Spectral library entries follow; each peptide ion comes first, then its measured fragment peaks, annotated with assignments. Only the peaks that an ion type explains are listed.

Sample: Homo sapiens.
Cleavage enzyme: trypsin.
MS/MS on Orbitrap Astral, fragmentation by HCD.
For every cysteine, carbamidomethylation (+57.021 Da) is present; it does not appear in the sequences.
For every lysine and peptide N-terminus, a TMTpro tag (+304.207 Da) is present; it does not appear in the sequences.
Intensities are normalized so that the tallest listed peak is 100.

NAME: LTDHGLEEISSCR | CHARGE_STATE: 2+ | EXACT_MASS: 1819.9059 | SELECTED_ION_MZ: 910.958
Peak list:
[1187.547, 100] (y10), [634.371, 49] (b3), [1050.478, 48] (y9), [622.296, 38] (y5),
[175.118, 26] (y1), [418.299, 23] (b1), [157.108, 21] (y1-H2O), [535.790, 20] (b7++),
[656.858, 16] (b9++), [600.310, 15] (b8++), [390.302, 14] (a1), [828.446, 13] (b5),
[993.473, 13] (y8), [158.094, 12] (y1-NH3), [305.213, 9] (tag ion), [771.426, 8] (b4)
END
Chance of being right: 0.99

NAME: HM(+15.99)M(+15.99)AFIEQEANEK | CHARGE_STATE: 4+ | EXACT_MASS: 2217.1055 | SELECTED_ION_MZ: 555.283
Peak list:
[451.319, 100] (y1), [477.726, 78] (b5++), [404.192, 41] (b4++), [368.675, 39] (b3++),
[534.267, 31] (b6++), [305.214, 23] (tag ion), [598.792, 22] (b7++), [580.365, 21] (y2),
[442.272, 21] (b1), [694.400, 17] (y3), [567.293, 17] (y7-H2O++), [662.819, 14] (b8++),
[807.388, 11] (b4), [677.376, 11] (y3-NH3), [562.353, 11] (y2-H2O), [110.071, 10] (immonium H),
[589.308, 9] (b2), [295.158, 8] (b2++)
END
Chance of being right: 0.99

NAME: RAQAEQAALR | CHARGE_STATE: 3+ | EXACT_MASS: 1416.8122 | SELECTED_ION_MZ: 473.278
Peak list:
[175.118, 100] (y1), [530.296, 67] (b7++), [565.813, 53] (b8++), [494.779, 35] (b6++),
[957.512, 33] (y9), [558.335, 32] (y5), [158.092, 29] (y1-NH3), [622.354, 26] (b9++),
[643.385, 25] (b3-NH3), [687.379, 23] (y6), [305.216, 21] (tag ion), [758.415, 21] (y7),
[112.087, 20] (immonium R-NH3), [467.601, 20] (p-NH3+++), [430.277, 16] (y4), [532.354, 16] (b2),
[886.470, 11] (y8), [258.167, 11] (b2-NH3++), [288.202, 10] (y2), [359.242, 10] (y3),
[515.329, 9] (b2-NH3)
END
Chance of being right: 0.99

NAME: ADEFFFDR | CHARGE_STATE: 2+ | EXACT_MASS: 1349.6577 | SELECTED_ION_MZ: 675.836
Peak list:
[175.119, 100] (y1), [120.080, 59] (immonium F), [860.391, 42] (y6), [767.389, 29] (b4),
[491.276, 21] (b2), [620.318, 20] (b3), [842.382, 19] (y6-H2O), [731.352, 16] (y5),
[376.250, 13] (b1), [886.459, 13] (a5), [420.185, 12] (y3-NH3), [273.118, 12] (y2-NH3),
[392.145, 11] (int DEF), [914.460, 7] (b5), [112.086, 7] (immonium R-NH3), [158.093, 6] (y1-NH3)
END
Chance of being right: 0.99